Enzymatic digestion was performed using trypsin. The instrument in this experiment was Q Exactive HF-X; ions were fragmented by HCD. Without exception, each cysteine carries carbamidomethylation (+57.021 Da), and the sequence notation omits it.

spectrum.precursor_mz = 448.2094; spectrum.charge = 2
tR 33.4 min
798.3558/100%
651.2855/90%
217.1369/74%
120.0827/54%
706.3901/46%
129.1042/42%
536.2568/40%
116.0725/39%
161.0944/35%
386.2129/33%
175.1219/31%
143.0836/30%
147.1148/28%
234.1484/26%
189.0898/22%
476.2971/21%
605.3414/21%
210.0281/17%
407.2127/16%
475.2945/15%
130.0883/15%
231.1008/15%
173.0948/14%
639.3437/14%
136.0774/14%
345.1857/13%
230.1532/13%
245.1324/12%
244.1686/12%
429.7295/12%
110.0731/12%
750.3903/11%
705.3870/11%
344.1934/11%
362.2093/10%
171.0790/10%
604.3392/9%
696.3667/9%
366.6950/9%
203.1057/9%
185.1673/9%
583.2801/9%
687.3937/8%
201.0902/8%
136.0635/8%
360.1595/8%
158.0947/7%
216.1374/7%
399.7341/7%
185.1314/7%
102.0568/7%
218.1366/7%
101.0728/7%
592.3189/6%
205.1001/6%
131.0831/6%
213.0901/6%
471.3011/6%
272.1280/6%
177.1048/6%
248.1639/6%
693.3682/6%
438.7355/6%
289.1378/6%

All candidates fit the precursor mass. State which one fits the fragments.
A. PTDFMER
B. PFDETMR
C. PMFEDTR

Answer: B
The counts of b and y ions that match are 2 for A, 7 for B and 2 for C.

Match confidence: 0.98
Annotation: E immonium (102.06), F immonium (120.08), y1-NH3 (158.09), y1 (175.12), a2 (217.14), b2 (245.13), y2-NH3 (289.14), b3 (360.16), y3 (407.21), y4 (536.26), y5 (651.29), y6 (798.36)